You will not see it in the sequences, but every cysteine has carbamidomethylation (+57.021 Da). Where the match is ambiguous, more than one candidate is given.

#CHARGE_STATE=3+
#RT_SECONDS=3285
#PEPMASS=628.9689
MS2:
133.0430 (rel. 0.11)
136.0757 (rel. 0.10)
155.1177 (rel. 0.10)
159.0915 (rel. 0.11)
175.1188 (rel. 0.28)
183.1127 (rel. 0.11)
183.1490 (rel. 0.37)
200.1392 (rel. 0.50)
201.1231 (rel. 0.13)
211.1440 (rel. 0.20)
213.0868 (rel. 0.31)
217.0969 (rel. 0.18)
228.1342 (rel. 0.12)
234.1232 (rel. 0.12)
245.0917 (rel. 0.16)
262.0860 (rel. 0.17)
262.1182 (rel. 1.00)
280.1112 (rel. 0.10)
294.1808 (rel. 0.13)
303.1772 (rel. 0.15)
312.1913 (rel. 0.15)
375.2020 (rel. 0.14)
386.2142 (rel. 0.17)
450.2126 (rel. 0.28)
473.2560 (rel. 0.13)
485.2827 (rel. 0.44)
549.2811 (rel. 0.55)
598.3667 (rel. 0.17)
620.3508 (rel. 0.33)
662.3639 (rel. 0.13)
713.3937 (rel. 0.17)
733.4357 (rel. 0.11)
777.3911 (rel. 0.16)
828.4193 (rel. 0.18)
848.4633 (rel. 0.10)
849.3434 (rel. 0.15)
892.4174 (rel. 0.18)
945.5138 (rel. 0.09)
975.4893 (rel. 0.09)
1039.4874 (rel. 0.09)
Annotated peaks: 262.1182 [b2]; 549.2811 [y4]; 200.1392 [internal NI-CO]; 485.2827 [y4-CH4SO]; 183.1490 [internal IP-CO]; 450.2126 [y3]; 175.1188 [y1]; 211.1440 [internal IP]; 828.4193 [y7-CH4SO]; 217.0969 [y3-NH3++]; 892.4174 [y7]; 386.2142 [y3-CH4SO]; 598.3667 [y5-CH4SO]; 262.0860 [internal TC]; 713.3937 [y6-CH4SO]; 245.0917 [b2-NH3]; 777.3911 [y6]; 303.1772 [y2]; 312.1913 [internal PIT]; 375.2020 [b3]; 294.1808 [internal PIT-H2O]; 662.3639 [y5]; 228.1342 [internal NI]; 234.1232 [a2]; 133.0430 [Imm-C(cam)]; 1039.4874 [y8]; 975.4893 [y8-CH4SO]
Best hit: FNIPITCFDDIVM[+15.9949]QR (secure, 99%)
Mods: oxidation on M13 | Formula: C83H129N21O25S2 | Backbone bonds with an ion: 10 of 14 | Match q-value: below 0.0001 | Residues the ladder does not order: F1-N2, P4-C7

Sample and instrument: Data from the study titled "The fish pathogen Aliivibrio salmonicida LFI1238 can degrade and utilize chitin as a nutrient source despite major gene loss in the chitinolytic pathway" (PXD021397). Sample species: Aliivibrio salmonicida LFI1238. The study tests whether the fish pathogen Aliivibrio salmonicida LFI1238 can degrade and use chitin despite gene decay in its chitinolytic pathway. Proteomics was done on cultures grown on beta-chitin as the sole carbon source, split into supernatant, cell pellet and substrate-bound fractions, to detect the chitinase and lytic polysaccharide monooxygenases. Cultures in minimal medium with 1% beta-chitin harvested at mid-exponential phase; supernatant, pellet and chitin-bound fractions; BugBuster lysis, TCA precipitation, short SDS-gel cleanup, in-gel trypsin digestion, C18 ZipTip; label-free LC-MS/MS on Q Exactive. Sample conditions: strain: LFI1238; medium: minimal medium with 1% beta-chitin as sole carbon source; time: mid-exponential phase. Protease for the digest: trypsin. Instrument: Q Exactive, HCD.